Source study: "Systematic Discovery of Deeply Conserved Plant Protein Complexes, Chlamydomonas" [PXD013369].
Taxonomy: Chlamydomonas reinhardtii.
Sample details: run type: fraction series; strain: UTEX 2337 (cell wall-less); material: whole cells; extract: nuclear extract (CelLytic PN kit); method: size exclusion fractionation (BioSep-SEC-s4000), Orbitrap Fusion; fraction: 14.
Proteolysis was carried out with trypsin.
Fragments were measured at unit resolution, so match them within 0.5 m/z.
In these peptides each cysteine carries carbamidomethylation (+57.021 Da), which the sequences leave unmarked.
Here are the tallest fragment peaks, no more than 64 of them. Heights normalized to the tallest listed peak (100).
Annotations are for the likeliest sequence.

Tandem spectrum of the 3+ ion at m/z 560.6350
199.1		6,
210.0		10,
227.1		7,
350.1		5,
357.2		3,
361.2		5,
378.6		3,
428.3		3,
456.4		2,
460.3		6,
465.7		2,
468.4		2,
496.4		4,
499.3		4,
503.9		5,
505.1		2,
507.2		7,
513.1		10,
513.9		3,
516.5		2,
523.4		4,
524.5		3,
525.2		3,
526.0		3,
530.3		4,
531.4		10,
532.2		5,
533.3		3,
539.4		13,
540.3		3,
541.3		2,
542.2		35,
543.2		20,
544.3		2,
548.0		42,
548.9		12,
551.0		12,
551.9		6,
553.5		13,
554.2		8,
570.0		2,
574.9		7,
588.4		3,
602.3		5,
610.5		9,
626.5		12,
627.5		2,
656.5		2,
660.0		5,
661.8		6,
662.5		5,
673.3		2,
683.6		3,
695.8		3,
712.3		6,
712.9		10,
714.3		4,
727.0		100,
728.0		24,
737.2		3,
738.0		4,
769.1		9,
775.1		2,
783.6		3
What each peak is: 361.2 -> y3, 460.3 -> y4, 531.4 -> y5, 602.3 -> y6, 673.3 -> y7, 626.5 -> y12^2, 769.1 -> y15^2, 357.2 -> b4, 428.3 -> b5, 539.4 -> b11^2, 610.5 -> b13^2, 513.1 -> y15^3 or y5-H2O
Assignment: AALTALEQHAAAAVADR picked at isotope +1
Est. probability: 90%
Competing matches: RAVEM[+15.9949]GLFSSAQLVR (confidence 5%)
Another sequence also explains some of the peaks.
PTMs: none
Chemical formula: C71H119N23O24
Calculated monoisotopic mass: 1677.8798 Da
Cleavages seen: 8 of 16
Measured neutral mass: 1678.883 Da (M+1 peak)
Order taken from the database: L3-T4, L6-A10, A15-R17